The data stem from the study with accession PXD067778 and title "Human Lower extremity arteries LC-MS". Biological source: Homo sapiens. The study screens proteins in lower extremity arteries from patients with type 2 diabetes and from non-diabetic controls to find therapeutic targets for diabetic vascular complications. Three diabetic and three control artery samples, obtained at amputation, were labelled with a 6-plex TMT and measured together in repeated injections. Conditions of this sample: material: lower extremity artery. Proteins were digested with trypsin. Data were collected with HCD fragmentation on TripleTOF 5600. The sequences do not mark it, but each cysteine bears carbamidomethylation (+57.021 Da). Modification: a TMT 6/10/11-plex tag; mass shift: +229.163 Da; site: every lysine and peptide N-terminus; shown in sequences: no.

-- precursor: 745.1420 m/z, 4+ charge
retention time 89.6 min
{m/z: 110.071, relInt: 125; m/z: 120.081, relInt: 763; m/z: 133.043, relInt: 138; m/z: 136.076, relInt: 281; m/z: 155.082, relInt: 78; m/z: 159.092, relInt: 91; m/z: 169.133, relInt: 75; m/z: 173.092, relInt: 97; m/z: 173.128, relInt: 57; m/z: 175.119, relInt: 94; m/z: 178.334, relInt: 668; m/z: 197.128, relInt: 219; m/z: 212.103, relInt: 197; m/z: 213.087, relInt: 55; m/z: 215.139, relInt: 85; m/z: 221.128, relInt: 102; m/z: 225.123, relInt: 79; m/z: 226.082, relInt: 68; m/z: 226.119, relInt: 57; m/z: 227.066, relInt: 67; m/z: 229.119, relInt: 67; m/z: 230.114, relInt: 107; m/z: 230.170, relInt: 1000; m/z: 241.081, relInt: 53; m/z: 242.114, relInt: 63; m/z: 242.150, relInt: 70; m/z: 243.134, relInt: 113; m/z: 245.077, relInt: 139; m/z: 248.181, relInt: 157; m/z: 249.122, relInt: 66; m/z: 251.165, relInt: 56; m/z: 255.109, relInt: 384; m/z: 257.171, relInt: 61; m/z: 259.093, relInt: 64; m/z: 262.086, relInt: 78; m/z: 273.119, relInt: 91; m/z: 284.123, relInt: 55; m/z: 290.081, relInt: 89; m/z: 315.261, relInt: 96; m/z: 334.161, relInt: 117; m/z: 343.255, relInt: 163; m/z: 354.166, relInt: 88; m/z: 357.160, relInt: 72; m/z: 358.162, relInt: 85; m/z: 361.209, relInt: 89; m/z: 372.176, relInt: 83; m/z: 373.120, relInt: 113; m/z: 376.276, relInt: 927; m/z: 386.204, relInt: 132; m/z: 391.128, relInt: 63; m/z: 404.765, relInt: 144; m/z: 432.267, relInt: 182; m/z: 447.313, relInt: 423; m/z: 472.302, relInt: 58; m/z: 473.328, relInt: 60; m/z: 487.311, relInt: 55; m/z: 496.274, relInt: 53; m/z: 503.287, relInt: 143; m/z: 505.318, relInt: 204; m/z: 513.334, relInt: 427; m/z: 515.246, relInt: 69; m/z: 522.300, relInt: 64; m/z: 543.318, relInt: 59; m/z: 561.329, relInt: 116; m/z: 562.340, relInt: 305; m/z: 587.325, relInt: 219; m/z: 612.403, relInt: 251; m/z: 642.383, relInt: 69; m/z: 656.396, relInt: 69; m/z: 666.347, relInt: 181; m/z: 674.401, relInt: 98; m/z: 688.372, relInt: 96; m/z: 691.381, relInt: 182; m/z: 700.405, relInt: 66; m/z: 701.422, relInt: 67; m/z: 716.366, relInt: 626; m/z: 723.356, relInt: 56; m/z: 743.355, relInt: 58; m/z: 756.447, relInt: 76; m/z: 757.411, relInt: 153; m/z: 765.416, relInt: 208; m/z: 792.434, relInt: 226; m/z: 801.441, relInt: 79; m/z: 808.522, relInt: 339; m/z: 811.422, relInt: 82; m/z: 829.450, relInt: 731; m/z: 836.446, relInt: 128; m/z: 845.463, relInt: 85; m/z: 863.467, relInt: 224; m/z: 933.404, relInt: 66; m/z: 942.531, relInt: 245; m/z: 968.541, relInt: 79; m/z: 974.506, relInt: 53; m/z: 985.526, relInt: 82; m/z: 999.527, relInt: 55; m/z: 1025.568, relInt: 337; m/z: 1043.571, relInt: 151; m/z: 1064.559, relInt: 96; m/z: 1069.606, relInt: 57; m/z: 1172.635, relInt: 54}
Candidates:
1) IEDELITFVCETASATCPVVHK	0.99
Modified residues: only the fixed ones; Explained intensity: 49%; Cleavages seen: 13 of 21; Source protein: Collagen alpha-1(XIV) chain (COL14A1, Q05707); Protein positions: 1201-1222; Taxon: Homo sapiens; Order not shown by the fragments: F8-A15, P18-V19
Peak labels:
376.276  y1
513.334  y2
257.171  y2(2+)
612.403  y3
808.522  y5
404.765  y5(2+)
968.541  y6
1069.606  y7
343.255  b1
472.302  b2
587.325  b3
716.366  b4
829.450  b5
942.531  b6
1043.571  b7
691.381  y11-H2O(2+)
1025.568  b7-H2O
1172.635  b8-H2O
315.261  a1
688.372  a4
212.103  internal ASA-H2O
230.114  internal ASA
357.160  internal CPV
358.162  internal DEL
373.120  internal CET-H2O
391.128  internal CET
110.071  imm(H)
120.081  imm(F)
133.043  imm(C(cam))
230.170  cleaved tag